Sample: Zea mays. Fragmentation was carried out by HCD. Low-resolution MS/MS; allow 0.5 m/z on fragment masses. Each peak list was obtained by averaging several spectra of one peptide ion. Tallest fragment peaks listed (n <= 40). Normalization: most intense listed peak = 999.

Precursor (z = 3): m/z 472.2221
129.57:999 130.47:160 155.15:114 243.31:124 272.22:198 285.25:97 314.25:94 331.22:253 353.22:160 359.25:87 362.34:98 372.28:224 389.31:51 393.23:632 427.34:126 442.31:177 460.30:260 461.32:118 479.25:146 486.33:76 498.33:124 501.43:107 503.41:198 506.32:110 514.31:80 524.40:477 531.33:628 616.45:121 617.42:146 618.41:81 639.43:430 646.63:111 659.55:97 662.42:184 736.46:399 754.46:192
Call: SKDEAMNDYITK
P(correct): 99%
Theoretical neutral mass: 1413.6446 Da | Intensity explained: 39% | Bond coverage: 6 of 11 | Residues whose order the peaks leave open: S1-D3, Y9-K12
Marked peaks: 314.25 -> b3-NH3+ | 331.22 -> b3+ | 442.31 -> b4-H2O+ | 460.30 -> b4+ | 514.31 -> b5-NH3+ | 524.40 -> y4+ | 531.33 -> b5+ | 639.43 -> y5+ | 662.42 -> b6+ | 736.46 -> y6-NH3+